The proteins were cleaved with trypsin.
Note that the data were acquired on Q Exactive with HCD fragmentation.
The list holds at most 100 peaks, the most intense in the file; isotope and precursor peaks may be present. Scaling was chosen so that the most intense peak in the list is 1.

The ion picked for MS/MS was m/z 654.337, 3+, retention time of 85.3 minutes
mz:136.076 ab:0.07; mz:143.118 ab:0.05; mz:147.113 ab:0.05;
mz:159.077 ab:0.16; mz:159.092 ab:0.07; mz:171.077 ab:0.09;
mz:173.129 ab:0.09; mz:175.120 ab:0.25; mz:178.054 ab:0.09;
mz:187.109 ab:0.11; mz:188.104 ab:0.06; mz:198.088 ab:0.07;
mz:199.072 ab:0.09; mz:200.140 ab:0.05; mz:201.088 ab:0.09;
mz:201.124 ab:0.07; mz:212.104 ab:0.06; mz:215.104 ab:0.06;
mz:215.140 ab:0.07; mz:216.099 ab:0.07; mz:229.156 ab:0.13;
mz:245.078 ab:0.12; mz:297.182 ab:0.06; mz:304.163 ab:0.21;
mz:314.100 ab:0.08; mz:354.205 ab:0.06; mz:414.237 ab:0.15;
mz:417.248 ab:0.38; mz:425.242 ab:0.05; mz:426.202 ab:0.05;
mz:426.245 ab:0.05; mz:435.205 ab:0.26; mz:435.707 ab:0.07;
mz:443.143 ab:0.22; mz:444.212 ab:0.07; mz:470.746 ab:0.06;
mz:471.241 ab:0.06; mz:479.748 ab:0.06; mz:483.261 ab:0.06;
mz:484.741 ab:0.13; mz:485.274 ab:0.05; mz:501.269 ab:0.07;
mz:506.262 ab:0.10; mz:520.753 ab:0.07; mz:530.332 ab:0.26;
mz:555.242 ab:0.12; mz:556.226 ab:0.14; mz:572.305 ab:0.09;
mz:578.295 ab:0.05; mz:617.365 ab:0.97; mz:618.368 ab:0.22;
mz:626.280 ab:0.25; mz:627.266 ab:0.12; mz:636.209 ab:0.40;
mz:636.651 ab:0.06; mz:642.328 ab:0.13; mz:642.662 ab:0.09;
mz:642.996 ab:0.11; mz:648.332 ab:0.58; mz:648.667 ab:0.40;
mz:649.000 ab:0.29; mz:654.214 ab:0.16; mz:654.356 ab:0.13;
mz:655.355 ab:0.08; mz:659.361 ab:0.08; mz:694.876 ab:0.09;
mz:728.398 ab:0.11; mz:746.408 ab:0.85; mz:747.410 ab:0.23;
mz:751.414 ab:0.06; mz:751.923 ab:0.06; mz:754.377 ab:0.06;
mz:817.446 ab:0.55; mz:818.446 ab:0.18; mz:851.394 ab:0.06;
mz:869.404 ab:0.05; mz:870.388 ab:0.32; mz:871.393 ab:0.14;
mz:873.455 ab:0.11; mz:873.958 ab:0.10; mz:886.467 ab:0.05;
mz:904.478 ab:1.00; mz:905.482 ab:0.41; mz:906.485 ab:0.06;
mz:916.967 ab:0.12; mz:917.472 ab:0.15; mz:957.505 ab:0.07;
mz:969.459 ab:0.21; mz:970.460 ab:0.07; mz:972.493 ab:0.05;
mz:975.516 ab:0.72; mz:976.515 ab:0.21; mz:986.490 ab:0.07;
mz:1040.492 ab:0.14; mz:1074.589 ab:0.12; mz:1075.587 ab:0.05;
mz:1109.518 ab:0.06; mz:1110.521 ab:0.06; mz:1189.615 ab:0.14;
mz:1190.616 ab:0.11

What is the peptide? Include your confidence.
QSDELAKDVASAESLLER
Est. probability: 0.99

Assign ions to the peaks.
int AS: 159.077
int SL-CO: 173.129
y1: 175.120
int DV-CO: 187.109
a2: 188.104
b2-H2O: 198.088
b2-NH3: 199.072
int AK: 200.140
int AE: 201.088
int SL: 201.124
int DV: 215.104
b2: 216.099
int DE: 245.078
y2: 304.163
b3-NH3: 314.100
int AKDV: 414.237
y3: 417.248
b8-H2O(2+): 435.205
b8-H2O(2+) 13C: 435.707
b4-NH3: 443.143
b8(2+): 444.212
y9-NH3(2+): 479.748
b9-H2O(2+): 484.741
b10-NH3(2+): 520.753
y4: 530.332
b5-H2O: 555.242
b5-NH3: 556.226
y5: 617.365
y5 13C: 618.368
b6-H2O: 626.280
b6-NH3: 627.266
parent-H2O(3+): 648.332
parent-H2O(3+) 13C: 648.667
parent-H2O(3+) 13C2: 649.000
y12(2+): 659.361
y13(2+): 694.876
y6-H2O: 728.398
y6: 746.408
y6 13C: 747.410
y14(2+): 751.414
b7-H2O: 754.377
y7: 817.446
y7 13C: 818.446
b8-H2O: 869.404
b8-NH3: 870.388
b8-NH3 13C: 871.393
y16(2+): 873.455
y16(2+) 13C: 873.958
y8-H2O: 886.467
y8: 904.478
y8 13C: 905.482
y8 13C2: 906.485
y17(2+): 916.967
y17(2+) 13C: 917.472
y9-H2O: 957.505
b9-NH3: 969.459
b9-NH3 13C: 970.460
y9: 975.516
y9 13C: 976.515
b9: 986.490
b10-NH3: 1040.492
y10: 1074.589
y10 13C: 1075.587
y11: 1189.615
y11 13C: 1190.616